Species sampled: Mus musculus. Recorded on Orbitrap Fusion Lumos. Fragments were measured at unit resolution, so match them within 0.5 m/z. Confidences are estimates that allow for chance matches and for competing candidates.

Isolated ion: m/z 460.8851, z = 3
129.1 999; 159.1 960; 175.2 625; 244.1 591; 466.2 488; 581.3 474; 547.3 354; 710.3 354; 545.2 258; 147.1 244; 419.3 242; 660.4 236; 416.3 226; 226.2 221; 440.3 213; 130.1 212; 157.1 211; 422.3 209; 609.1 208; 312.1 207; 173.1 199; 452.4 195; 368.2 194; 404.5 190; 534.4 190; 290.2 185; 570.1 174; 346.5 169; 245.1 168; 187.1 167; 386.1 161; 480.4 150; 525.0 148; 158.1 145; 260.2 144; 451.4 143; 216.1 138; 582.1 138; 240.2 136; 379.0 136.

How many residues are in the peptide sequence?
It has 12 residues.

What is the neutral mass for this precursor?
1379.633 Da, i.e. (m/z − 1.00728) × 3.

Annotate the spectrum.
* 159.1 = a2
* 175.2 = y1
* 547.3 = y4
* 419.3 = y3
* 660.4 = y5
* 157.1 = y1-H2O
* 452.4 = y7²⁺
* 290.2 = y2
* 187.1 = b2

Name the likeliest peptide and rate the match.
SVM[+15.9949]SGDQLKEDR
Match confidence: 0.99
Other contenders: none

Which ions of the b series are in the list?
b2.